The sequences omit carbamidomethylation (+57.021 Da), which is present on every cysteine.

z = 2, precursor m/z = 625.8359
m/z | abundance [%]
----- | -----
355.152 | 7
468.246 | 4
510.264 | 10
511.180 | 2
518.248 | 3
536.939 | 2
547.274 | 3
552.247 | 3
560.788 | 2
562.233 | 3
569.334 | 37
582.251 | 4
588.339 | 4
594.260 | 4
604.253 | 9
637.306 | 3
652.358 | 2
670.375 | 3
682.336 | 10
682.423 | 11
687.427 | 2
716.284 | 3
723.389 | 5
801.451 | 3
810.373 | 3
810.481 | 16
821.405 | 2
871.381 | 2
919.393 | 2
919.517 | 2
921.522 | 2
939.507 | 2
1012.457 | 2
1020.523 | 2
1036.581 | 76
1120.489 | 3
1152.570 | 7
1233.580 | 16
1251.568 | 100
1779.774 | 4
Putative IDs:
- VDPEQIPSIPR: 99%
Modifications: none
Formula: C55H91N15O18
Error: -7.5 ppm
Cleavages seen: 5 of 10
Source protein: Sec23/Sec24 family protein (PDIGIT_LOCUS8010, A0A9W4UEX1)
Protein positions: 194-204
Precursor neutral mass: 1249.657 Da
Residues whose order the peaks leave open: V1-D2, P7-R11
Identified fragments:
y_9: 1036.58
y_5: 569.33
y_7: 810.48
y_6: 682.42
b_6: 682.34
internal-PEQI: 468.25
y_8-H2O: 921.52
y_8: 939.51

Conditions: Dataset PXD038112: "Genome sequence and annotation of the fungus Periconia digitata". The sample was obtained from Periconia digitata. Recorded for this sample: strain: Y3 (CNCM I-4278); material: mycelium. Cleaved with trypsin. The spectra were recorded on timsTOF Pro.